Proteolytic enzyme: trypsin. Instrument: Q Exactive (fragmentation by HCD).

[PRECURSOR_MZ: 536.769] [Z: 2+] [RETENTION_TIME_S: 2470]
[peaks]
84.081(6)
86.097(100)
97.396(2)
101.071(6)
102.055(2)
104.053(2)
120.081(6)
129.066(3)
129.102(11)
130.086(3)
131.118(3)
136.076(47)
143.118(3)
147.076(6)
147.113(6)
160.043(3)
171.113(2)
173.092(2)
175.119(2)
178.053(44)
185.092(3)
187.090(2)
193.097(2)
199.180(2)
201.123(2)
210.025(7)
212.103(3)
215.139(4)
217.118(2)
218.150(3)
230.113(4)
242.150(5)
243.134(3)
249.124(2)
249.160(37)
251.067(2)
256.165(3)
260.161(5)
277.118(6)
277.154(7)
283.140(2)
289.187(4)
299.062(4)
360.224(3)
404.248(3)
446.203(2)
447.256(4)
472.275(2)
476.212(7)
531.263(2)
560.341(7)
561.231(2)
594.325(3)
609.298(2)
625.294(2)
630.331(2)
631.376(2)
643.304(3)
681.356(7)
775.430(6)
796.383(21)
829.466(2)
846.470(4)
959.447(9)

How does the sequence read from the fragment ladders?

The 2+ precursor ion, m/z 536.769, has neutral mass 1071.523 Da.

With water plus a proton (19.018) as the starting point, the y ladder from the C-terminus reads:
y1 147.113: +128.095 = K
y2 218.150: +71.037 = A
y3 289.187: +71.037 = A
y4 360.224: +71.037 = A
y5 447.256: +87.032 = S
y6 594.325: +147.069 = F
y7 681.356: +87.031 = S
y8 796.383: +115.027 = D
y9 959.447: +163.064 = Y
From the final y ion to the full peptide (MH+): 113.08 = L/I

The match is IYDSFSAAAK (calculated mass 1071.524 Da). Note that the steps do not separate L from I.

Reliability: 0.99
Peak assignments: 84.081 -> immonium K-NH3, 86.097 -> immonium L/I, 120.081 -> immonium F, 129.102 -> y1-H2O, 130.086 -> y1-NH3, 136.076 -> immonium Y, 147.113 -> y1, 201.123 -> y2-NH3, 212.103 -> int SAA-H2O, 218.150 -> y2, 230.113 -> int SAA, 249.160 -> a2, 277.154 -> b2, 289.187 -> y3, 360.224 -> y4, 447.256 -> y5, 594.325 -> y6, 681.356 -> y7, 796.383 -> y8, 959.447 -> y9